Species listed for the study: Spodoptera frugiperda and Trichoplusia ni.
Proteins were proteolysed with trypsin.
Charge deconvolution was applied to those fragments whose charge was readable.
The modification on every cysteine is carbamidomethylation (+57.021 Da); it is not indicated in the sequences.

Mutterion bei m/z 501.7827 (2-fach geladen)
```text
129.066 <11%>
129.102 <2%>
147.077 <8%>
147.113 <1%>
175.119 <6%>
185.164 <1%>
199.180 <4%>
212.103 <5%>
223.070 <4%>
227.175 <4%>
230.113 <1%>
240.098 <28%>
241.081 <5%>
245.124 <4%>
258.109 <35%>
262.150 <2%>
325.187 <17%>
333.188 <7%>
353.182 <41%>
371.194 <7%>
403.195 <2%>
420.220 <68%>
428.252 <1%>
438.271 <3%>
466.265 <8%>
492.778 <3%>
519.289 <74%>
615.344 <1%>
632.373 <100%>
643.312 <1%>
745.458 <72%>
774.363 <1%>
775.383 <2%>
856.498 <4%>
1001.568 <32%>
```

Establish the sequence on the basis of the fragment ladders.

Charge 2+ and m/z 501.7827 put the neutral mass of the precursor at 1001.551 Da.

In the y series, reading runs from the C-terminus and begins at water plus a proton (19.018):
y1 175.119: +156.101 = R
y2 262.150: +87.031 = S
y3 333.188: +71.038 = A
y4 420.220: +87.032 = S
y5 519.289: +99.069 = V
y6 632.373: +113.084 = L/I
y7 745.458: +113.085 = L/I
MH+ exceeds the last y ion by 257.10, corresponding to a gap that may be A + W, or C(+57.02) + P, or E + Q (this step gives no order)

b ions: N-terminus first, starting mass one proton (1.007):
b2 258.109: +257.102 = a gap that may be A + W, or C(+57.02) + P, or E + Q (this step gives no order)
b3 371.194: +113.085 = L/I

These singly charged ions give only part of the sequence: [257.102 Da]LLVSASR. Each L may be isoleucine.

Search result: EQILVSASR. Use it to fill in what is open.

The gap of 257.102 is EQ, calculated 257.101.
Calculated mass 1001.551 Da; observed 1001.551 Da.

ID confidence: near certain, 99%
Assigned peaks: y(1) at 175.119, internal IL-CO at 199.180, internal IL at 227.175, a(2) at 230.113, b(2)-H2O at 240.098, b(2)-NH3 at 241.081, y(2)-NH3 at 245.124, b(2) at 258.109, y(2) at 262.150, y(3) at 333.188, b(3)-H2O at 353.182, b(3) at 371.194, y(4)-NH3 at 403.195, y(4) at 420.220, y(8)-H2O++ at 428.252, b(4)-H2O at 466.265, parent-H2O++ at 492.778, y(5) at 519.289, y(6)-NH3 at 615.344, y(6) at 632.373, y(7) at 745.458